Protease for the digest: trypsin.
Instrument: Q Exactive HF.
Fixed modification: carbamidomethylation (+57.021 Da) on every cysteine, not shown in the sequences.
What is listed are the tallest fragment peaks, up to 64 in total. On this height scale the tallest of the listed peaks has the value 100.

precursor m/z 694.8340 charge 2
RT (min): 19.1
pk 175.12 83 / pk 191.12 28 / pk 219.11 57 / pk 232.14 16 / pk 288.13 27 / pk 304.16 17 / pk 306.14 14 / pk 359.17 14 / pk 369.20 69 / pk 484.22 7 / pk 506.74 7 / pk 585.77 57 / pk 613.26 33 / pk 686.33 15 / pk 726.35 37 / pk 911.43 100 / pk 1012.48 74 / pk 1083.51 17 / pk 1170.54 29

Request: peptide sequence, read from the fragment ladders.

The neutral mass calculated from the precursor m/z 694.8340 and charge 2+ is 1387.653 Da.

y series, C-terminal residue first, counted from water plus a proton (19.018):
y1 175.12: +156.10 = R
y2 232.14: +57.02 = G
y3 369.20: +137.06 = H
y4 484.22: +115.02 = D
y5 613.26: +129.04 = E
y6 726.35: +113.09 = L/I
y8 911.43: +185.08 = a gap that may be A + N, or G + Q (this step gives no order)
y9 1012.48: +101.05 = T
y10 1083.51: +71.03 = A
y11 1170.54: +87.03 = S
From the last y ion to the whole peptide (MH+): 218.12 = a gap that may be A + F (this step gives no order)

b ions in order from the N-terminus, measured from a proton (1.007):
b2 219.11: +218.10 = a gap that may be A + F (this step gives no order)
b3 306.14: +87.03 = S

Partial sequence: <gap 218.10>SAT<gap 185.08>LEDHGR. I and L are not distinguished.

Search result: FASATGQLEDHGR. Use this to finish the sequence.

FA accounts for the 218.10 gap (calc. 218.106).
GQ accounts for the 185.08 gap (calc. 185.080).
The whole peptide comes to 1387.648 Da, against 1387.653 measured.

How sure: very strong
Fragment matches:
* 175.12 = y(1)
* 191.12 = a(2)
* 219.11 = b(2)
* 232.14 = y(2)
* 288.13 = b(3)-H2O
* 306.14 = b(3)
* 359.17 = b(4)-H2O
* 369.20 = y(3)
* 484.22 = y(4)
* 506.74 = y(9)++
* 585.77 = y(11)++
* 613.26 = y(5)
* 726.35 = y(6)
* 911.43 = y(8)
* 1012.48 = y(9)
* 1083.51 = y(10)
* 1170.54 = y(11)